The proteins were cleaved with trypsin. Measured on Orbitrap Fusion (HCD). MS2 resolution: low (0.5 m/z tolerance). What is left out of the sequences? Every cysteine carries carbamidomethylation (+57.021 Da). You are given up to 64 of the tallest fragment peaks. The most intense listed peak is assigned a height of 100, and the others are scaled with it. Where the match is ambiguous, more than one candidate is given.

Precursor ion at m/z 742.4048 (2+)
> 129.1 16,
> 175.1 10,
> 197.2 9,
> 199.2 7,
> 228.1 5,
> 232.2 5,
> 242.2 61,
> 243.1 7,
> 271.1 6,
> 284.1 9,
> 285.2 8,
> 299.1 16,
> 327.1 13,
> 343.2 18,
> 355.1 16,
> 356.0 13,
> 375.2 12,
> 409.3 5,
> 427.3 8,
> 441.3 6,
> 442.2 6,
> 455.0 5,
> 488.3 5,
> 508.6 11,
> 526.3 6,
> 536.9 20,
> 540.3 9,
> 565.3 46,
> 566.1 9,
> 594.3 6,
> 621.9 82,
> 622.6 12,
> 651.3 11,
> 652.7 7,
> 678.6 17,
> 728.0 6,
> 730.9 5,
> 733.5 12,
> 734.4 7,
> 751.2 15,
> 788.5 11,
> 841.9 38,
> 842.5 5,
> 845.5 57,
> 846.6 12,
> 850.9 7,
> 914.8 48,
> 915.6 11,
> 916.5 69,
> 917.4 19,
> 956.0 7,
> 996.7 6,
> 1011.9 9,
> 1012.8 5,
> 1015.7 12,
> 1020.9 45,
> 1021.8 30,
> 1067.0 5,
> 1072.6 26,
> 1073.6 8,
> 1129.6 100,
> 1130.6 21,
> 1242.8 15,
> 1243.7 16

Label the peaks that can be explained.
y1 +R = 175.1 | y3 +AE = 375.2 | y4 +L = 488.3 | y5 +Y = 651.3 | y6 +H = 788.5 | y7 +G = 845.5 | y8 +A = 916.5 | y9 +V = 1015.7 | y9++ = 508.6 | y10 +G = 1072.6 | y10++ = 536.9 | y11 +G = 1129.6 | y11++ = 565.3 | y12 +I = 1242.8 | y12++ = 621.9 | y13++ +I = 678.6 | b2 +GA = 129.1 | b3 +I = 242.2 | b11 = 996.7 | a6 = 441.3 | prec-H2O++ = 733.5 | y7 iso1 = 846.6 | y8 iso1 = 917.4 | y10 iso1 = 1073.6 | y11 iso1 = 1130.6

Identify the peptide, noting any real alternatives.
GAIIGGVAGHYLAER (0.99)

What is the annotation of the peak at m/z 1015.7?
m/z 1015.7 is identified as y9, representing the last 9 residues (VAGHYLAER), charge 1+.